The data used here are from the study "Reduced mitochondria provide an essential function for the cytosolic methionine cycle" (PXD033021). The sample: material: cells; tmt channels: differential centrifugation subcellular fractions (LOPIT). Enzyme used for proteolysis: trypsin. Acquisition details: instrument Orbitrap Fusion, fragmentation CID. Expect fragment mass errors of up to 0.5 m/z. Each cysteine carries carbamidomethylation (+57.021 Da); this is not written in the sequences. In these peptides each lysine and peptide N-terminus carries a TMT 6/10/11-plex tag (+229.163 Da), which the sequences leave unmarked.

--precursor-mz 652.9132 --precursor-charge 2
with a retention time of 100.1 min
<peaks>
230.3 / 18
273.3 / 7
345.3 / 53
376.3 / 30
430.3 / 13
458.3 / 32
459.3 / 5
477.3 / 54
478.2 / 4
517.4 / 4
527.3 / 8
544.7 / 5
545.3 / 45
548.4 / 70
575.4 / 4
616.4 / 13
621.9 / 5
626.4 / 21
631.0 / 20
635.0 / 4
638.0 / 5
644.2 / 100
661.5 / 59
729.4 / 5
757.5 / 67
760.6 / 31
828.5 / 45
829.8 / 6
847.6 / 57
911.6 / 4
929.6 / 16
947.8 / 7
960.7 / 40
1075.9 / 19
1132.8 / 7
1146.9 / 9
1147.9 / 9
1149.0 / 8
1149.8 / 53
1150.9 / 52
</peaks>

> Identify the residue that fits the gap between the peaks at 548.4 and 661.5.
Taking the difference yields 113.1, in agreement with leucine or isoleucine (L/I), residue mass 113.1.

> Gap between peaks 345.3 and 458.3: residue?
The step is 113.0; leucine or isoleucine (L/I) has residue mass 113.1 and matches it.

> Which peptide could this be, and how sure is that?
DLSVLATK (confidence 99%)

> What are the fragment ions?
[(345.3, "b1"), (376.3, "y1"), (430.3, "a2"), (458.3, "b2"), (459.3, "b2 iso1"), (477.3, "y2"), (478.2, "y2 iso1"), (517.4, "a3"), (527.3, "b3-H2O"), (545.3, "b3"), (548.4, "y3"), (616.4, "a4"), (626.4, "b4-H2O"), (644.2, "parent-H2O++"), (661.5, "y4"), (757.5, "b5"), (760.6, "y5"), (828.5, "b6"), (847.6, "y6"), (911.6, "b7-H2O"), (929.6, "b7"), (960.7, "y7")]

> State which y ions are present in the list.
y1, y2, y3, y4, y5, y6 and y7.